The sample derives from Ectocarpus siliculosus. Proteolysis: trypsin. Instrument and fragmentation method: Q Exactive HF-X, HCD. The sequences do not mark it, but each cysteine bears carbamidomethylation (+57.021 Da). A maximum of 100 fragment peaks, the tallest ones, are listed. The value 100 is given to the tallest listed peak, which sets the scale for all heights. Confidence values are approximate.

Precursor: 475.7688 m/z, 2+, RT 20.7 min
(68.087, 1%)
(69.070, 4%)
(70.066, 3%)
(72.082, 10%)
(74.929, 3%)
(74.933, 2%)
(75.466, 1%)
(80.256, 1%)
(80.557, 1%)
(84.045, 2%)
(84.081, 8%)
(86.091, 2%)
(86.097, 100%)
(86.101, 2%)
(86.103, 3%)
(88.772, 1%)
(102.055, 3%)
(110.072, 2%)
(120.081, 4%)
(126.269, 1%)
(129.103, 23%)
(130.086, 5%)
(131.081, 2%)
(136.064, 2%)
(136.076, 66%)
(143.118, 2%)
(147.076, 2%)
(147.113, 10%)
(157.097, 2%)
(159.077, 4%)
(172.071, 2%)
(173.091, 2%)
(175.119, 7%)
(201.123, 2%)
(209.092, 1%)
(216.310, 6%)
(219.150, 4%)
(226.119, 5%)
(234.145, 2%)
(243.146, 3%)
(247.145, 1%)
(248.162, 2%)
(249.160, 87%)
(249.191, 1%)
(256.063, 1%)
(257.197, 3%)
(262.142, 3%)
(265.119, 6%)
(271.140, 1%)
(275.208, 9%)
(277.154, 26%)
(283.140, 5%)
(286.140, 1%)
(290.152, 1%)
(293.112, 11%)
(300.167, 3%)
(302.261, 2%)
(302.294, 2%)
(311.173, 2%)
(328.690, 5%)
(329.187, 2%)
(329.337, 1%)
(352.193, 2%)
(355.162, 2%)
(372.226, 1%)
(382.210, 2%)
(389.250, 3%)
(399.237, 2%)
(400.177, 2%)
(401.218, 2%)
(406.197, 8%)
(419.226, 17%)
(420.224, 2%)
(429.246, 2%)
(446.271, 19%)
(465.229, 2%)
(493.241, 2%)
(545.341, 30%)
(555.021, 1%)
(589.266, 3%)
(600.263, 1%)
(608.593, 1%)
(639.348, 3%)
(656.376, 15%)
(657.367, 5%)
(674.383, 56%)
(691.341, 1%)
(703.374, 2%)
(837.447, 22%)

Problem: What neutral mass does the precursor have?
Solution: From (m/z − 1.00728) × 2 we get 949.523 Da.

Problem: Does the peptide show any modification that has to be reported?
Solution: No, none.

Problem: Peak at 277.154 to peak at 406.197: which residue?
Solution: The residue mass of glutamate (E) is 129.043, which matches the gap of 129.043.

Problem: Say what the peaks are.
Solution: L/I immonium = 86.10 | a2 = 249.16 | Y immonium = 136.08 | y6 = 674.38 | y5 = 545.34 | b2 = 277.15 | y1-H2O = 129.10 | y7 = 837.45 | y4 = 446.27 | y7^2 = 419.23 | y6-H2O = 656.38 | internal YE = 293.11 | y1 = 147.11 | V immonium = 72.08 | y2 = 275.21 | b3 = 406.20 | K-NH3 immonium = 84.08 | internal YE-CO = 265.12 | y1-NH3 = 130.09 | y6-H2O^2 = 328.69 | internal GNK = 300.17 | y2-H2O = 257.20 | E immonium = 102.06 | internal NK = 243.15 | y3 = 389.25 | internal VGNK = 399.24 | internal VG = 157.10 | internal GN = 172.07 | y4-NH3 = 429.25 | E-H2O immonium = 84.05 | y3-NH3 = 372.23 | internal VGN = 271.14 | internal EVG = 286.14

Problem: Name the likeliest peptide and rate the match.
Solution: IYEVGNKK
Chance of being right: 0.99